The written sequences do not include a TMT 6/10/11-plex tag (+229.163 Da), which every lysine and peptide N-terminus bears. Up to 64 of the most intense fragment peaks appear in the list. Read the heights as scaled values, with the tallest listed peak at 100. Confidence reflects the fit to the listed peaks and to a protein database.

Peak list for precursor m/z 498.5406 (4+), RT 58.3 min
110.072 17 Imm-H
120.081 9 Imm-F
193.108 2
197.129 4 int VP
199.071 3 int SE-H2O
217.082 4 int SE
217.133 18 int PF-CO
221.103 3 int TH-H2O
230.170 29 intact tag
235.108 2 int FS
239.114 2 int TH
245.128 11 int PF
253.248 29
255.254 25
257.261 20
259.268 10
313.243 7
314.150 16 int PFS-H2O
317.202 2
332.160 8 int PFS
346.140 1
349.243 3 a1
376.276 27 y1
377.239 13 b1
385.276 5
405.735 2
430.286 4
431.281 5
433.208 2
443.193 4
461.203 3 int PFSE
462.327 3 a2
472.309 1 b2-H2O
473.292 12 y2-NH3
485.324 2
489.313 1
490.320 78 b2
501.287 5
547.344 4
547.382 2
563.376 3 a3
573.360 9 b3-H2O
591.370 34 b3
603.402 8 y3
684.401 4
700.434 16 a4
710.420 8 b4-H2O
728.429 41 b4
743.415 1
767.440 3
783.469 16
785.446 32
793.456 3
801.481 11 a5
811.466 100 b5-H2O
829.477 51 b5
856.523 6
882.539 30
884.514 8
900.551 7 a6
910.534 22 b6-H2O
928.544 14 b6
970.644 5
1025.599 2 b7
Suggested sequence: FITHTVPFSEINK
How sure: 99%
Competing matches: none found
Modified residues: only the fixed ones
Elemental formula: C88[13C]8H149N19[15N]2O24
Theoretical neutral mass: 1990.1293 Da
Precursor mass error: +2.0 ppm
Bond coverage: 9 of 12
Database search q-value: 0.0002
Measured neutral mass: 1990.133 Da
Residues the ladder does not order: F8-E10, I11-N12

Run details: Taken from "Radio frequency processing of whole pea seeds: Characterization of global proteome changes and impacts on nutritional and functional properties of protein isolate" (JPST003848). Origin (species): Lathyrus oleraceus subsp. oleraceus. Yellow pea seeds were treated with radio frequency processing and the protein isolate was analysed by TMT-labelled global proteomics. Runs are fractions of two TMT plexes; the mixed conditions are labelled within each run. Enzyme used for proteolysis: trypsin. The mass spectrometer was Q Exactive.